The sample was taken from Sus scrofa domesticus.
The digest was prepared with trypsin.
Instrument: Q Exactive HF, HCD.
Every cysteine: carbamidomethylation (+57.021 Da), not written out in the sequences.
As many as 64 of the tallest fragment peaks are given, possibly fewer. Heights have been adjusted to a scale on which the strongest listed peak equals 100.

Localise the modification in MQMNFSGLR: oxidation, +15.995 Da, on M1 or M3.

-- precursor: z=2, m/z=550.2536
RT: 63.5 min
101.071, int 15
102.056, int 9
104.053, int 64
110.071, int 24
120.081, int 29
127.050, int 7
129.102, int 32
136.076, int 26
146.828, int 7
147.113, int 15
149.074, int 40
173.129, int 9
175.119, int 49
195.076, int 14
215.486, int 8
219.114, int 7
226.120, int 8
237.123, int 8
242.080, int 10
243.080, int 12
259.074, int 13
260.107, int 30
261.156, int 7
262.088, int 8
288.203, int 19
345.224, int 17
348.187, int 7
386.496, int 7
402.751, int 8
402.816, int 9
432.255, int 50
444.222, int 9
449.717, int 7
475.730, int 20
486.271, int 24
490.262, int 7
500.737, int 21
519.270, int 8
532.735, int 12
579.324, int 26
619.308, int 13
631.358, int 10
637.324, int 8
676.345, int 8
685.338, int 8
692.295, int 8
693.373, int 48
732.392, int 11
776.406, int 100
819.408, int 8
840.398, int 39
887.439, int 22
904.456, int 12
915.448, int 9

Answer: M3 (MQM(ox)NFSGLR). The fragment evidence, b2 at 260.107 and y7 at 840.398, agrees with M3 but not with M1.

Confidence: confident
Fragment ions: {"y7-CH4SO": 776.406, "imm M": 104.053, "y4": 432.255, "y1": 175.119, "y6": 693.373, "y7": 840.398, "b2": 260.107, "imm F": 120.081, "y5": 579.324, "y8-H2O++": 475.730, "y2": 288.203, "y3": 345.224, "imm Q": 101.071, "b2-NH3": 243.080, "y8-CH4SO": 904.456, "y6-NH3": 676.345}